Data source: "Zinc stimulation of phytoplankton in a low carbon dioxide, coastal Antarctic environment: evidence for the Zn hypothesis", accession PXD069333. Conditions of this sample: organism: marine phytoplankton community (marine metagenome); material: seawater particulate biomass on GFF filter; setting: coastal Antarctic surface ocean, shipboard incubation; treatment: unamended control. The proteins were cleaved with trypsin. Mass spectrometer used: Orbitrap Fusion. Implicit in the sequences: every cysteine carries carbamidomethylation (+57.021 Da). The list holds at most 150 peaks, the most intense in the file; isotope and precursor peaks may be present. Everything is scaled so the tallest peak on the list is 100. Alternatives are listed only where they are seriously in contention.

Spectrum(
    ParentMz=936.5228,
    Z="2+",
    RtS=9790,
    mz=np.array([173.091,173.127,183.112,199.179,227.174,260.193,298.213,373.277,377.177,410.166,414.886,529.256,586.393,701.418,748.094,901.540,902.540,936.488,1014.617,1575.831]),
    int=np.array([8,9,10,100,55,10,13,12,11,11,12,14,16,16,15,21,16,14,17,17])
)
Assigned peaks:
- a2, 199.179
- b2, 227.174
- y8, 901.540
- y9, 1014.617
- y8+i, 902.540
- y6, 701.418
- y5, 586.393
- b3, 298.213
- y3, 373.277
- y2, 260.193
- int AT, 173.091
Best match: LIATGSEDALSIDNVILK [90%]
Formula: C82H142N20O29; Matched intensity: 72%; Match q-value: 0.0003; Order not fixed by the main ion series: T4-A9, S11-I12, N14-V15, L17-K18